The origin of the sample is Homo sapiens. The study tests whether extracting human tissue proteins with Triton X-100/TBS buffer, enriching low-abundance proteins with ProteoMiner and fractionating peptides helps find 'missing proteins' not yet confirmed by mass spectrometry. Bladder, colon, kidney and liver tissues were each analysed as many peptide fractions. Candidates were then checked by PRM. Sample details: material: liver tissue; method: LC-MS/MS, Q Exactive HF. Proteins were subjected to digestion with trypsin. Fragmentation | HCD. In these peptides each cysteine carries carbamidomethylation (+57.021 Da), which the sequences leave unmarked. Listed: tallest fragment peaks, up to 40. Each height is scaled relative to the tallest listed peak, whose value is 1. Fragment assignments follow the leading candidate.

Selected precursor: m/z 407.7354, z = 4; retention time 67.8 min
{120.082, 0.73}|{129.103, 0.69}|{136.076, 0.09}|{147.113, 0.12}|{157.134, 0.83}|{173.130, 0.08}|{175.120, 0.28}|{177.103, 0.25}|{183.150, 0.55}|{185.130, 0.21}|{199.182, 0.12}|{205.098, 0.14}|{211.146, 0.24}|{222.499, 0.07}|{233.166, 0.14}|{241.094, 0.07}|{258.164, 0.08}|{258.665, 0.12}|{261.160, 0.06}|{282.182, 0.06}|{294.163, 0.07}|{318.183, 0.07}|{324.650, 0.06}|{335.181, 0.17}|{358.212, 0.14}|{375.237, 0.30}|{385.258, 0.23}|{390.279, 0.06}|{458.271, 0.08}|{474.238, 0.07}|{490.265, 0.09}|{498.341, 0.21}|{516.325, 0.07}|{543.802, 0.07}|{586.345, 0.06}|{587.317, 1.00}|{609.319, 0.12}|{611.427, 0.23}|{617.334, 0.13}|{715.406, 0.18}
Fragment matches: 175.120 y1+ +R | 375.237 y3+ +SL | 490.265 y4+ +D | 587.317 y5+ +P | 294.163 y5++ | 715.406 y6+ +K | 358.212 y6++ | 458.271 y8++ +SL | 543.802 y10++ +GN | 617.334 y11++ +F | 185.130 b2+ +AI | 282.182 b3+ +P | 157.134 a2+ | 177.103 FG-CO internal | 183.150 IP-CO internal | 205.098 FG internal | 211.146 IP internal | 233.166 LF-CO internal | 261.160 LF internal | 318.183 LFG internal | 120.082 imm F
Likeliest peptide: AIPLFGNSLKPDSLR (very strong)
Formula: C74H122N20O21 | Matched intensity: 67% | Bond coverage: 10 of 14 | Protein match: Aldo-keto reductase family 7 member A3 (AKR7A3, O95154) | Position in protein: 78-92 | Species: Homo sapiens | Neutral mass: 1626.912 Da